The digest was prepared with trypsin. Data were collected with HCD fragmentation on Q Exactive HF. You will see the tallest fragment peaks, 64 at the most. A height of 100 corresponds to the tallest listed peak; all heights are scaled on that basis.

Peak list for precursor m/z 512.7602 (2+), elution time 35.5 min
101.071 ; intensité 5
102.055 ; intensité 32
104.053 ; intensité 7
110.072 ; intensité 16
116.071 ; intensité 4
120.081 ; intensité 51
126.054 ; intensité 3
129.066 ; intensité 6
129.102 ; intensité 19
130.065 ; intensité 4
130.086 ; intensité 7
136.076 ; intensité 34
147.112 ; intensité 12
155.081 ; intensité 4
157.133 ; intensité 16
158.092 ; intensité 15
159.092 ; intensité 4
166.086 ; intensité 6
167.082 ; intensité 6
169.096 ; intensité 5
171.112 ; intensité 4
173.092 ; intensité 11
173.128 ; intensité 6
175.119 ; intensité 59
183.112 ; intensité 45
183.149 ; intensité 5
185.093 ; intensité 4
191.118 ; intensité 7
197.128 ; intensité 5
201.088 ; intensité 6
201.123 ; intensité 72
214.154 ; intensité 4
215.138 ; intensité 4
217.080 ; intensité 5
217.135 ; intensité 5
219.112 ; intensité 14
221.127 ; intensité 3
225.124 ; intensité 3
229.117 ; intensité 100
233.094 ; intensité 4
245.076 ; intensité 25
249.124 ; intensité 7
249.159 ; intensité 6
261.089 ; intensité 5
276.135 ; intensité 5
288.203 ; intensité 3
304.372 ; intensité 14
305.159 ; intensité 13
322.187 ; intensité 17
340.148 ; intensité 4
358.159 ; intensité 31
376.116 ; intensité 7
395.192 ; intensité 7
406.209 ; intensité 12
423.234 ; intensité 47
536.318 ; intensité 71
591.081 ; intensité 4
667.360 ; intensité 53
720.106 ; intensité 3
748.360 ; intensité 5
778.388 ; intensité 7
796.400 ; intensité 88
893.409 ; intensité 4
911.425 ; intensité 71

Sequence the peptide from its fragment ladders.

The precursor's neutral mass is 1023.506 Da, given m/z 512.7602 and charge 2+.

y series read C-terminus first; origin at water plus a proton (19.018):
y1 175.119: +156.101 = R
y2 322.187: +147.068 = F
y3 423.234: +101.047 = T
y4 536.318: +113.084 = L/I
y5 667.360: +131.042 = M
y6 796.400: +129.040 = E
y7 911.425: +115.025 = D
MH+ exceeds the last y ion by 113.09, corresponding to L/I

Here is the b series, read from the N-terminus and starting from a proton (1.007):
b2 229.117: +228.110 = maybe D + L/I, or E + V, or M + P; order not shown
b3 358.159: +129.042 = E

The peptide in the match is LDEMLTFR, at 1023.506 Da by calculation. These steps cannot tell L from I.

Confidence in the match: 99%
Peaks accounted for: 175.119 (y1), 322.187 (y2), 423.234 (y3), 536.318 (y4), 667.360 (y5), 796.400 (y6), 911.425 (y7), 229.117 (b2), 358.159 (b3), 158.092 (y1-NH3), 305.159 (y2-NH3), 406.209 (y3-NH3), 778.388 (y6-H2O), 893.409 (y7-H2O), 340.148 (b3-H2O), 201.123 (a2), 197.128 (LT-H2O internal), 215.138 (LT internal), 217.080 (DE-CO internal), 221.127 (TF-CO internal), 233.094 (EM-CO internal), 245.076 (DE internal), 249.124 (TF internal), 261.089 (EM internal), 376.116 (DEM internal), 102.055 (Imm-E), 104.053 (Imm-M), 120.081 (Imm-F)